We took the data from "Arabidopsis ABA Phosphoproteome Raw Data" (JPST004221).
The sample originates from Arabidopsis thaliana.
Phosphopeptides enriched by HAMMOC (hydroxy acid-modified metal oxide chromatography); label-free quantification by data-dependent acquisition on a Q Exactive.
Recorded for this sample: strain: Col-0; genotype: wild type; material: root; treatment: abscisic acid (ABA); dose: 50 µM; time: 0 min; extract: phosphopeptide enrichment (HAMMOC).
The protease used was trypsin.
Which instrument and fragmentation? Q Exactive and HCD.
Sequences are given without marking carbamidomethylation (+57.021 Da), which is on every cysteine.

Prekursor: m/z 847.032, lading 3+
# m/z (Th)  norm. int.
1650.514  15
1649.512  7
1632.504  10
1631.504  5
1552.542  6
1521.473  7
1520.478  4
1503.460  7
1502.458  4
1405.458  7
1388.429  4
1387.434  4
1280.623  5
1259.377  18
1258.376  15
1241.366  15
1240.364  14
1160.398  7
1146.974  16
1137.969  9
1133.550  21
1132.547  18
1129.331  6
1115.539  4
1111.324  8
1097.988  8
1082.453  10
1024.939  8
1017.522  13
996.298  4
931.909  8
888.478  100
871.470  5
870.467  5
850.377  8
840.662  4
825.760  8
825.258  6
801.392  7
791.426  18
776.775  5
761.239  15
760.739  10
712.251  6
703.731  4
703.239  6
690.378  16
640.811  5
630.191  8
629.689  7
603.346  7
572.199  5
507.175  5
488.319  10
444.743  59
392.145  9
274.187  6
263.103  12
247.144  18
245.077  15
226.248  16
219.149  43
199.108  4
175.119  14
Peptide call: FVEDGEYGNALEMGKNS[Phospho]NQAGTK
ID confidence: 45%
Next best: FVEDGEYGNALEMGKNSNQAGT[Phospho]K - 40%
Positional isomers that this scan does not fully resolve.
Species: Arabidopsis thaliana; Measured neutral mass: 2538.074 Da
Peak labels (first sequence): a2 219.149 | b2 247.144 | y8-H3PO4 801.392 | y16(2+) 850.377 | y17(2+) 931.909 | y19(2+) 1024.939 | y21-H3PO4(2+) 1097.988 | y21(2+) 1146.974